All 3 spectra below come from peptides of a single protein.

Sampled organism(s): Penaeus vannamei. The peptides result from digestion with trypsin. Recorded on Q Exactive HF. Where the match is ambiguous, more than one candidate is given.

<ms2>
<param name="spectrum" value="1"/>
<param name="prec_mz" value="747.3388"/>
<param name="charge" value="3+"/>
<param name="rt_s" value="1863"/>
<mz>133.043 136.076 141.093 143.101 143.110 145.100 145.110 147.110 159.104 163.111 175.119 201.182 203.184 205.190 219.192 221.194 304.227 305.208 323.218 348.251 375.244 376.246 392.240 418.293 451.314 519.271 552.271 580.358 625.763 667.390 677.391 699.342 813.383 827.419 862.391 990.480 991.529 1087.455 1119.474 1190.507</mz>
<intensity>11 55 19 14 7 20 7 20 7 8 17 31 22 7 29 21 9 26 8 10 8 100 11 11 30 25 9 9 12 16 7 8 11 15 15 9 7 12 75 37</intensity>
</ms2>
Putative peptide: [iTRAQ8plex]-SC[Carbamidomethyl]FNC[Carbamidomethyl]NYYC[Carbamidomethyl]SEK[iTRAQ8plex]
Confidence: very high, 99%
Annotation:
  133.043 Imm-C(cam)
  136.076 Imm-Y
  305.208 whole tag
  392.240 b1+
  451.314 y1+
  552.271 b2+
  580.358 y2+
  667.390 y3+
  699.342 b3+
  813.383 b4+
  827.419 y4+
  990.480 y5+
  1087.455 b6+

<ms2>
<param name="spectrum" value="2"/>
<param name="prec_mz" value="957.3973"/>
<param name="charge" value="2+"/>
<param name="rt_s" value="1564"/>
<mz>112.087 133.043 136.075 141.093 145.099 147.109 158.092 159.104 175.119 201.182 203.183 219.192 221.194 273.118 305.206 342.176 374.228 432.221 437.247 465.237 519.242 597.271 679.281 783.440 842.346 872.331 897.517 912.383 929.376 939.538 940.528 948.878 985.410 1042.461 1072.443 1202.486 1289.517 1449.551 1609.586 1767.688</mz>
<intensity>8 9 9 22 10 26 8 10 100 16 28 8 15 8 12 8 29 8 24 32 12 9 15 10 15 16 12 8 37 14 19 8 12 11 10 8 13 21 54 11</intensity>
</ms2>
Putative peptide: [iTRAQ8plex]-C[Carbamidomethyl]C[Carbamidomethyl]SC[Carbamidomethyl]ISYC[Carbamidomethyl]SAADR
Confidence: very high, 99%
Annotation:
  112.087 Imm-R-NH3
  133.043 Imm-C(cam)
  136.075 Imm-Y
  158.092 y1-NH3+
  175.119 y1+
  273.118 y2-NH3+
  432.221 y4+
  437.247 a1+
  465.237 b1+
  519.242 y5+
  597.271 a2+
  679.281 y6+
  842.346 y7+
  872.331 b4+
  929.376 y8+
  948.878 prec-NH3++
  985.410 b5+
  1042.461 y9+
  1072.443 b6+
  1202.486 y10+
  1289.517 y11+
  1449.551 y12+

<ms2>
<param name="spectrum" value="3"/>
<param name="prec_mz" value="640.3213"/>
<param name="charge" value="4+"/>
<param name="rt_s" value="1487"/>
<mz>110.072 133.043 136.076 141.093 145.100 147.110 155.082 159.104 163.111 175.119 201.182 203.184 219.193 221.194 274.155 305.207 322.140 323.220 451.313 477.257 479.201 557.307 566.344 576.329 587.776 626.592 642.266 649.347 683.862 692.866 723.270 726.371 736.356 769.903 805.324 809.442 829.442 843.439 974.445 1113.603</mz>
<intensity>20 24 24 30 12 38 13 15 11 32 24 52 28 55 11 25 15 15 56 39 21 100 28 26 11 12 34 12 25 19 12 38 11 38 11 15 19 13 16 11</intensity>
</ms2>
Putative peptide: [iTRAQ8plex]-TC[Carbamidomethyl]K[iTRAQ8plex]DPSSPGFM[Oxidation]C[Carbamidomethyl]DK[iTRAQ8plex]
Confidence: very high, 99%
Annotation:
  133.043 Imm-C(cam)
  451.313 y1+
  557.307 b4++
  566.344 y2+
  587.776 y7++
  649.347 b6++
  683.862 b7-H2O++
  692.866 b7++
  726.371 y3+
  769.903 b9++
  843.439 b10++
  1113.603 b4+

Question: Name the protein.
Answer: Peritrophin-44-like protein (C7M84_000705, A0A3R7PRT5).

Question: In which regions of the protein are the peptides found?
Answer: TCKDPSSPGFMCDK (78-91), SCFNCNYYCSEK (92-103), CCSCISYCSAADR (148-160).

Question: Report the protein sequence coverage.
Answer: 18% of the sequence (39 out of 219 residues).